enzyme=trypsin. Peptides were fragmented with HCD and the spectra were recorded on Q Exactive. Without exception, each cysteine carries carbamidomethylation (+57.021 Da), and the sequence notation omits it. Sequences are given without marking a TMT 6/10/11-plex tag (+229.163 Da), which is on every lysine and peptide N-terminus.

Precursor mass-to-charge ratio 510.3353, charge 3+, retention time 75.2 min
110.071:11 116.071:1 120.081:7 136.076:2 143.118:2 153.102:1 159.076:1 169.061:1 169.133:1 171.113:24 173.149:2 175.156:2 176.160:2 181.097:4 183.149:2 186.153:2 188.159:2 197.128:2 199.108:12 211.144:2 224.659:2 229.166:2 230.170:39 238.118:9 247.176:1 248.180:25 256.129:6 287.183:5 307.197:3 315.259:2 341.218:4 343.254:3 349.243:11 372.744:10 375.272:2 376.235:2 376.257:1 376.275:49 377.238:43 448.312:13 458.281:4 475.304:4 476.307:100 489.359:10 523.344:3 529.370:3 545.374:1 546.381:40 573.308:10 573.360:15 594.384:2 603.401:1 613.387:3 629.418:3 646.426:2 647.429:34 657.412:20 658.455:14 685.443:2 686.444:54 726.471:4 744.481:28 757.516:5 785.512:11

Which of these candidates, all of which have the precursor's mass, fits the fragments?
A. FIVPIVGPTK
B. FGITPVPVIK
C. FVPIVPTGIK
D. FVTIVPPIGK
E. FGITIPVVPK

The answer is C. Matching the b and y ions to the spectrum gives 3 for A, 3 for B, 11 for C, 4 for D and 2 for E.

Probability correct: 0.99
What each peak is: 120.081 imm(F), 143.118 int(GI-CO), 159.076 int(TG), 169.133 int(VP-CO), 171.113 int(GI), 181.097 int(PT-H2O), 183.149 int(PI-CO), 197.128 int(VP), 199.108 int(PT), 211.144 int(PI), 230.170 tag ion, 238.118 int(PTG-H2O), 256.129 int(PTG), 349.243 a1, 372.744 y5^2, 376.275 y1, 377.238 b1, 448.312 a2, 476.307 b2, 489.359 y2, 546.381 y3, 573.360 b3, 629.418 y4-H2O, 647.429 y4, 686.444 b4, 726.471 y5-H2O, 744.481 y5, 757.516 a5, 785.512 b5